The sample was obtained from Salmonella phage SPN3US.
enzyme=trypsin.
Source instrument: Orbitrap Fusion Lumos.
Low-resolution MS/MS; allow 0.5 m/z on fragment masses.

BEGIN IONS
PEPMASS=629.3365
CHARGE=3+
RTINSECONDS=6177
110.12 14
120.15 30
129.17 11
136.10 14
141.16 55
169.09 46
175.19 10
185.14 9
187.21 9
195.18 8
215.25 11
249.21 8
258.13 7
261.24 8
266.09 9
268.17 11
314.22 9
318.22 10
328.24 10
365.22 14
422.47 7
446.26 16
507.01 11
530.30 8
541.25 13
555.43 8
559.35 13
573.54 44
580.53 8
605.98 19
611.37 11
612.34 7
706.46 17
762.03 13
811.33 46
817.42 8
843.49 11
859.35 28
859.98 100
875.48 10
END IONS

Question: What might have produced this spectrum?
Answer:
1. APPPAVAYLYHFLGAGGGK, 99%

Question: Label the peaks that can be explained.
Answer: H immonium at 110.12, F immonium at 120.15, y1-H2O+ at 129.17, Y immonium at 136.10, a2+ at 141.16, b2+ at 169.09, y5++ at 195.18, b3-NH3+ at 249.21, y3+ at 261.24, b3+ at 266.09, y4+ at 318.22, y9++ at 422.47, y6+ at 446.26, y16+++ or y7-H2O+ at 541.25, y7+ at 559.35, y17+++ at 573.54, y18+++ at 605.98, y8+ at 706.46, y16++ at 811.33, y9+ at 843.49, y17++ at 859.35

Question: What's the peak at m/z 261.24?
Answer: The signal at m/z 261.24 is annotated y3+: the last 3 residues (GGK), charge 1+.

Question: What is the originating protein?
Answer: Putative tail fibre protein (SPN3US_0239, G5DEY2), residues 2077 to 2095.

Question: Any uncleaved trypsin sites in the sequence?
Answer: No missed sites.